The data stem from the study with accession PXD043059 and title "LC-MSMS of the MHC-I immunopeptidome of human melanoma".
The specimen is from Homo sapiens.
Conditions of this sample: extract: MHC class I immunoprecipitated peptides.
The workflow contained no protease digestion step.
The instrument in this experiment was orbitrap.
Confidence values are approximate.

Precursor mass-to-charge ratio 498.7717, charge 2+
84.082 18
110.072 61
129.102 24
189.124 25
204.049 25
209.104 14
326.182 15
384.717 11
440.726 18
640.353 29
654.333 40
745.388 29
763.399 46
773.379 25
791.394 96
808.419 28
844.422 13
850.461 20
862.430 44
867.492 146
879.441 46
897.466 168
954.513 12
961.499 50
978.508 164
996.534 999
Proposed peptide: EARSRAHAV
Confidence: 99%
Mods: none; Theoretical neutral mass: 995.5261 Da; Precursor mass error: +2.8 ppm; Matched intensity: 69%; Backbone bonds with an ion: 4 of 8; Protein: Laminin subunit beta-3 (LAMB3, Q13751); Protein positions: 968-976; Order not shown by the fragments: A2-R3, S4-A6, A8-V9
What each peak is: {"110.072": "imm(H)", "189.124": "y2", "326.182": "y3", "640.353": "y6", "654.333": "b6-NH3", "791.394": "b7-NH3", "808.419": "b7", "850.461": "y8-NH3", "862.430": "b8-NH3", "867.492": "y8", "996.534": "precursor"}